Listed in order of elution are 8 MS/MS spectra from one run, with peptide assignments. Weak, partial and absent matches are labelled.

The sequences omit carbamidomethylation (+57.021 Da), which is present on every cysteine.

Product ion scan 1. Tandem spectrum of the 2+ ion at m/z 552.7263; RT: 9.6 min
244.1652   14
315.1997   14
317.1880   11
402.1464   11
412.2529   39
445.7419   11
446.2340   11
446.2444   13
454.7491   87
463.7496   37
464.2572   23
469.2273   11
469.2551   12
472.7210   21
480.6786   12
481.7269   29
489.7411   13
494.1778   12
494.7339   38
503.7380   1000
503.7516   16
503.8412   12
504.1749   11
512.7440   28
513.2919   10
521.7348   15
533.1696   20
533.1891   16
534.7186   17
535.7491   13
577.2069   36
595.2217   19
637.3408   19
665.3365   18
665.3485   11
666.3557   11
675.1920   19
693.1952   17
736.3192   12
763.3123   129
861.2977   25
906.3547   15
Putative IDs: {"S[Phospho]RS[Phospho]TTPAPK": "70%", "S[Phospho]RST[Phospho]TPAPK": "20%", "S[Phospho]RSTT[Phospho]PAPK": "5%"}
The peaks do not settle the modification site.
Taxon: Homo sapiens
Precursor neutral mass: 1103.438 Da
Identified fragments (top candidate): 244.17 -> y2; 315.20 -> y3; 412.25 -> y4; 469.23 -> y8++; 693.20 -> b5; 861.30 -> b7; 494.18 -> b4-H3PO4; 595.22 -> b5-H3PO4; 675.19 -> b5-H2O; 763.31 -> b7-H3PO4; 503.74 -> precursor-H3PO4++

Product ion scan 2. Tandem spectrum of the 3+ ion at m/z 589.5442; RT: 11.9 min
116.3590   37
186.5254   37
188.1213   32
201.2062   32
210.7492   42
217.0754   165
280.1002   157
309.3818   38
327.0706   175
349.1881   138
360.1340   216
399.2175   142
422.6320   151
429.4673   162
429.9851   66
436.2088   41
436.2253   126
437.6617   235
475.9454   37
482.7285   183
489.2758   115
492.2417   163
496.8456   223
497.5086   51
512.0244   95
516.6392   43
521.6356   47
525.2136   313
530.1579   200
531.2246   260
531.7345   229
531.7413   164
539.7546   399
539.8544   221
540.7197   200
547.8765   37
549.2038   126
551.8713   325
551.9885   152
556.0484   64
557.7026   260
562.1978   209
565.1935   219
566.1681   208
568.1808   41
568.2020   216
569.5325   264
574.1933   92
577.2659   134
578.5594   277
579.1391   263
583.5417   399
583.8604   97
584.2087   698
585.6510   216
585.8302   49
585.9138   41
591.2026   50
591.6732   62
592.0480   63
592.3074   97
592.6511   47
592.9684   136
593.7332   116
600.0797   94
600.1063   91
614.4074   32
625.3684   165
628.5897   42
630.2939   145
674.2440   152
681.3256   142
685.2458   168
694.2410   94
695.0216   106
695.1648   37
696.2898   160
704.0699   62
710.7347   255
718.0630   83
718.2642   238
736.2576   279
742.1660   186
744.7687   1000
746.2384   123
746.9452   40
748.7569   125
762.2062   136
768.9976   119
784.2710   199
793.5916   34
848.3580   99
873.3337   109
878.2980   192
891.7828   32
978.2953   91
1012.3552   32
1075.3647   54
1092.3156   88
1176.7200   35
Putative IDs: {"DYTY[Phospho]RDY[Phospho]GHSSSR": "85%"}
Explained intensity: 18%
Precursor neutral mass: 1765.611 Da
Order taken from the database: D1-Y2, Y4-D6, G8-H9, S11-R13
Identified fragments: 349.19 -> y3; 436.21 -> y4; 630.29 -> y6; 873.33 -> y7; 694.24 -> y10++; 744.77 -> y11++; 496.85 -> y11+++; 685.25 -> y10-H2O++; 736.26 -> y11-NH3++; 583.54 -> precursor-H2O+++; 583.86 -> precursor-NH3+++

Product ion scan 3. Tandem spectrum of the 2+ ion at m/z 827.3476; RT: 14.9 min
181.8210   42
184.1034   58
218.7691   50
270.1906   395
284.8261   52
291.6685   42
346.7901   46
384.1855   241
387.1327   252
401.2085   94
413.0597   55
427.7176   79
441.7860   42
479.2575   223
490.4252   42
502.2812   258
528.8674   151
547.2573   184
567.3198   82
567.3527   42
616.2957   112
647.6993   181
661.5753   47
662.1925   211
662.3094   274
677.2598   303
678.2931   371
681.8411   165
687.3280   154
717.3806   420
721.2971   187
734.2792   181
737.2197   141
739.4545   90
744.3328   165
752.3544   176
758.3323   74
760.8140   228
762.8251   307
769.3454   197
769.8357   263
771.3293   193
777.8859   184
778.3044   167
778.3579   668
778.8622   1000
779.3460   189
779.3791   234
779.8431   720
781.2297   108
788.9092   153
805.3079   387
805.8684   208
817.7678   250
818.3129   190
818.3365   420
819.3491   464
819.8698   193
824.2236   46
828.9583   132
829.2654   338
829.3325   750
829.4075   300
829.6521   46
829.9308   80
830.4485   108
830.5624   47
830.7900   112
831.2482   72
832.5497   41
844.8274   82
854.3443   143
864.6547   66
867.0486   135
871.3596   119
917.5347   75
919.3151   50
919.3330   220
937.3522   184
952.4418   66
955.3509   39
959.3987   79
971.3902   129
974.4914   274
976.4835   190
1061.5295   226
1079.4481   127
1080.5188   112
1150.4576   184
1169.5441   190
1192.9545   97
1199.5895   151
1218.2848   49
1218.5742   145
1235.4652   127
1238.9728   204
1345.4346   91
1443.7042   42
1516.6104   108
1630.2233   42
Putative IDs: {"HS[Phospho]NSSSGSLTNTPER": "60%", "HSNS[Phospho]SSGSLTNTPER": "30%", "HSNSS[Phospho]SGSLTNTPER": "10%"}
The peaks do not settle the modification site.
Taxon: Homo sapiens
Precursor neutral mass: 1652.681 Da
Identified fragments (top candidate): 401.21 -> y3; 616.30 -> y5; 830.45 -> y7; 974.49 -> y9; 1061.53 -> y10; 1516.61 -> y14; 737.22 -> b7; 937.35 -> b9; 384.19 -> y3-NH3; 1218.57 -> y12-NH3; 662.19 -> b6-H2O; 919.33 -> b9-H2O; 1235.47 -> b12-H2O; 778.36 -> precursor-H3PO4++; 818.34 -> precursor-H2O++; 778.86 -> precursor-H3PO4++ isotope

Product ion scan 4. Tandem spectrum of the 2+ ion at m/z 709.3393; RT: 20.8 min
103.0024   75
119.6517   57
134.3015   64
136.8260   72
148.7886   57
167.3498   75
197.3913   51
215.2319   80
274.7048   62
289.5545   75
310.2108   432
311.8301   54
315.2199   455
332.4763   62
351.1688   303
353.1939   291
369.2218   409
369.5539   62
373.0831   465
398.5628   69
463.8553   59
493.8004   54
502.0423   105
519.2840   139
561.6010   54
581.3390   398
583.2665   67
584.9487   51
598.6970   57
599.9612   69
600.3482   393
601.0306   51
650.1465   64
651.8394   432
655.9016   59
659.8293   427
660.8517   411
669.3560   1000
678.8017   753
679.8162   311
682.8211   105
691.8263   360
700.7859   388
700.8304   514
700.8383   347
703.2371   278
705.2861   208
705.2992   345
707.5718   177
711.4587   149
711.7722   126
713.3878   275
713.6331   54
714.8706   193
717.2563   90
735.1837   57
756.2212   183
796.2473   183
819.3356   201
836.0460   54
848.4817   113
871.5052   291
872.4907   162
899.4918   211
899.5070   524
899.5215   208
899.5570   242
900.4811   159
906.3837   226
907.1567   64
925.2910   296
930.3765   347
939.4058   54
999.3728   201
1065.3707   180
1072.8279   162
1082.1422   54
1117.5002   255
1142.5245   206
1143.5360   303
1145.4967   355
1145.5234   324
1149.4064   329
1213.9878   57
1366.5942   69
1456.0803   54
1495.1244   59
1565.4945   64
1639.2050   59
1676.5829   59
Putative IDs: {"RLISENSVY[Phospho]EK": "90%"}
Explained intensity: 15%
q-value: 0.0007
Taxon: Homo sapiens
Precursor neutral mass: 1416.664 Da
Order taken from the database: R1-E5, S7-V8, E10-K11
Identified fragments: 705.29 -> y5; 819.34 -> y6; 713.39 -> b6; 899.49 -> b8; 1142.52 -> b9; 930.38 -> y7-H2O; 581.34 -> b5-H2O; 871.51 -> a8; 700.83 -> precursor-NH3++

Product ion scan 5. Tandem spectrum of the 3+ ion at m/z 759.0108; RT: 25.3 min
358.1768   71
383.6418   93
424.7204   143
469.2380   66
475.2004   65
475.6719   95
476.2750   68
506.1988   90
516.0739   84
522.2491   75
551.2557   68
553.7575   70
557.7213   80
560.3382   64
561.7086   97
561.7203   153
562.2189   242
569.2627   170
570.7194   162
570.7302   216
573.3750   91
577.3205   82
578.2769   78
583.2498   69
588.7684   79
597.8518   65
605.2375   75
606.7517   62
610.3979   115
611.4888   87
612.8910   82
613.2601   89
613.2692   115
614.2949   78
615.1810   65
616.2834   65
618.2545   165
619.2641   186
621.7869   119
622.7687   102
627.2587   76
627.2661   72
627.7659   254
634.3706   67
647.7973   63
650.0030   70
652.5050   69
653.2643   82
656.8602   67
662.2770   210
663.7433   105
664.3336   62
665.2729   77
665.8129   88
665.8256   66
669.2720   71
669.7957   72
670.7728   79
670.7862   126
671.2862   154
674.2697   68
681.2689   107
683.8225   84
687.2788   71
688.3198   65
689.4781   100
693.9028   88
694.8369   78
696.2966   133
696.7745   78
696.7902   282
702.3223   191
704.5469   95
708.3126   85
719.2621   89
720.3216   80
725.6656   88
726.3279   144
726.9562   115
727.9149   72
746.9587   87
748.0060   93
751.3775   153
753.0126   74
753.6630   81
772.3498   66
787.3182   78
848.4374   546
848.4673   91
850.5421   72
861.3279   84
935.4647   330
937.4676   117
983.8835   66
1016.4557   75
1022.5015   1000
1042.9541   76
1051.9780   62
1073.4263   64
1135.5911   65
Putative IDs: {"TAANKS[Phospho]PCETISSPSSTLESK": "95%"}
Explained intensity: 38%
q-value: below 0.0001
Taxon: Homo sapiens
Precursor neutral mass: 2274.011 Da
Order taken from the database: T1-A2, K5-S6, P7-T10, L18-K21
Identified fragments: 476.28 -> y4; 577.32 -> y5; 751.38 -> y7; 848.44 -> y8; 424.72 -> y8++; 935.46 -> y9; 1022.50 -> y10; 1135.59 -> y11; 1016.46 -> y18++; 1051.98 -> y19++; 358.18 -> b4; 653.26 -> b6; 570.72 -> b10++; 627.27 -> b11++; 670.79 -> b12++; 1042.95 -> y19-H2O++; 469.24 -> b5-NH3; 561.72 -> b10-H2O++; 562.22 -> b10-NH3++; 578.28 -> b11-H3PO4++; 618.25 -> b11-H2O++; 621.79 -> b12-H3PO4++; 662.28 -> b12-NH3++; 753.01 -> precursor-H2O+++; 671.29 -> b12++ isotope

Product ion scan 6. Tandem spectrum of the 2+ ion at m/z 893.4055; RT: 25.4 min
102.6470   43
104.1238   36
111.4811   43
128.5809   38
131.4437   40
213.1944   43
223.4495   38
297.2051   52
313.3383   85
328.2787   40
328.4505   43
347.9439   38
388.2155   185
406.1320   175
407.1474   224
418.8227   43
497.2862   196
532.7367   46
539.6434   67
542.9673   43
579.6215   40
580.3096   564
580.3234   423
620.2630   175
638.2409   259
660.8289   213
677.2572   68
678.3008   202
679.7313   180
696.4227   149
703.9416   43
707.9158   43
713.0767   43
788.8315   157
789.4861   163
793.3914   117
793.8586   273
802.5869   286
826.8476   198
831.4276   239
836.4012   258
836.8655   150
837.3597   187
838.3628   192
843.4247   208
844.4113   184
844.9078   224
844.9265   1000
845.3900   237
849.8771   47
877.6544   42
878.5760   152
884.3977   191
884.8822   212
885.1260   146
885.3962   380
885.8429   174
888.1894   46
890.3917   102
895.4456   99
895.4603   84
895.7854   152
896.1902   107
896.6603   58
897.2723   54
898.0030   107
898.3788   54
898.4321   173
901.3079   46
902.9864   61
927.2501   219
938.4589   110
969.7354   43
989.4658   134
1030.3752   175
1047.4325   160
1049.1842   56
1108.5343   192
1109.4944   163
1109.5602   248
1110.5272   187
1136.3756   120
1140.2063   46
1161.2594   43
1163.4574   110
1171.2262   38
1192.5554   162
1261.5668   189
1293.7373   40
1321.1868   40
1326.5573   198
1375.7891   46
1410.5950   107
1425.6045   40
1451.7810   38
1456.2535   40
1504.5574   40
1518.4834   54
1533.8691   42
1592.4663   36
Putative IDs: no reliable match
Precursor neutral mass: 1784.796 Da

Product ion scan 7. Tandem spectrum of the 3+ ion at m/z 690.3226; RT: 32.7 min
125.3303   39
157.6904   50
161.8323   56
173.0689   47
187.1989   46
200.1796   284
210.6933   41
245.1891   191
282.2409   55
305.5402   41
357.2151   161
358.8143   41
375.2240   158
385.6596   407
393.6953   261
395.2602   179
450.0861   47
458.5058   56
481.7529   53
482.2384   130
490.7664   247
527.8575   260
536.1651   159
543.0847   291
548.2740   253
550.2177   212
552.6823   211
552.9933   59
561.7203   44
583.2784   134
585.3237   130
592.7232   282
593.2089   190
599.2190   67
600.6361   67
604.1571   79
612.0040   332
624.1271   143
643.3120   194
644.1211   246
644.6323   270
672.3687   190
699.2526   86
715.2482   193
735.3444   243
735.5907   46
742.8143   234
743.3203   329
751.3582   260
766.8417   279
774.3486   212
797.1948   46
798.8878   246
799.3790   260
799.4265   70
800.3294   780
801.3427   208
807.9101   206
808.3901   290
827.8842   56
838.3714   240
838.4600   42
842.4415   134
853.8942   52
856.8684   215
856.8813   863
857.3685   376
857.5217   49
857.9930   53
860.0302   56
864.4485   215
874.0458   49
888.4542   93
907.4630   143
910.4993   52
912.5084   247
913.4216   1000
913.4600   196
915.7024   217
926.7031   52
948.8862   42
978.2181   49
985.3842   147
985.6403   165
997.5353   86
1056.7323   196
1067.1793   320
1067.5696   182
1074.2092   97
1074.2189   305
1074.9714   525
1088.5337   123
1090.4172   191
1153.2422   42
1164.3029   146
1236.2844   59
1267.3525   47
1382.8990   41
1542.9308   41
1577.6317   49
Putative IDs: {"GSVILDSGHLST[Phospho]ASSSDDLK": "40%", "GSVILDSGHLS[Phospho]TASSSDDLK": "30%", "GSVILDSGHLSTAS[Phospho]SSDDLK": "10%"}
The peaks do not settle the modification site.
Precursor neutral mass: 2067.946 Da
Identified fragments (top candidate): 375.22 -> y3; 751.36 -> y7; 1090.42 -> y10; 742.81 -> y14++; 800.33 -> y15++; 856.87 -> y16++; 913.42 -> y17++; 357.22 -> b4; 585.32 -> b6; 672.37 -> b7; 985.38 -> y9-H2O; 798.89 -> b17-H3PO4++; 743.32 -> y14++ isotope; 857.37 -> y16++ isotope

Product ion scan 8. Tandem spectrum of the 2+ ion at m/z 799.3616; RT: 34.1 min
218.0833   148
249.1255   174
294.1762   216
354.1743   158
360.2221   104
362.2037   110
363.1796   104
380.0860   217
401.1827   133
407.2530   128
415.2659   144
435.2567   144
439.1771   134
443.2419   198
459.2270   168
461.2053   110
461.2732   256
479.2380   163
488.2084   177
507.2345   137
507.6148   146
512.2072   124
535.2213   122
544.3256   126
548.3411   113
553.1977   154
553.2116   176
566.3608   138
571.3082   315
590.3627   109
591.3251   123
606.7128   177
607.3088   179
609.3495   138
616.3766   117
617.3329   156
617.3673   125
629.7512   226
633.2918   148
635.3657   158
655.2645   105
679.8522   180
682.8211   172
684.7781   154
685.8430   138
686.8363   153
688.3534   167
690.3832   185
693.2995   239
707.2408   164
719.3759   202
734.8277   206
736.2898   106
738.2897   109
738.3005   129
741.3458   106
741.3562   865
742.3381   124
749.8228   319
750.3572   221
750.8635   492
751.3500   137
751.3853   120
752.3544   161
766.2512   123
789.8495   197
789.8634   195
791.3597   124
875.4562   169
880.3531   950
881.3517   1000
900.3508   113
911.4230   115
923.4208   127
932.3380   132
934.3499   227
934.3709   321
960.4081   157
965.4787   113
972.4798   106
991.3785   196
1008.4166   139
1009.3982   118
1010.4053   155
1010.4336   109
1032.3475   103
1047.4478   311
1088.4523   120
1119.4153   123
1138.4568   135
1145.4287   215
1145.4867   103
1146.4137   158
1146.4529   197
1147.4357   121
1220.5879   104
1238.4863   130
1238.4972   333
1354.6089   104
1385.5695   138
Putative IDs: {"VLFTEQPETYY[Phospho]K": "50%", "VLFTEQPETY[Phospho]YK": "45%"}
The peaks do not settle the modification site.
Taxon: Homo sapiens
Precursor neutral mass: 1596.709 Da
Identified fragments (top candidate): 553.21 -> y3; 880.35 -> y6; 1008.42 -> y7; 1238.50 -> y9; 1385.57 -> y10; 693.30 -> y10++; 749.82 -> y11++; 360.22 -> b3; 461.27 -> b4; 991.38 -> y7-NH3; 684.78 -> y10-NH3++; 881.35 -> y6 isotope

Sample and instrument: The sample analysed here came from Homo sapiens. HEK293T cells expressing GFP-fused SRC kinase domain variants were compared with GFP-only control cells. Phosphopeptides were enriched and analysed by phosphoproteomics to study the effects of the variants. Conditions of this sample: strain: HEK293T; material: cell lysate; extract: TiO2 phosphopeptide enrichment. Cleavage enzyme: trypsin.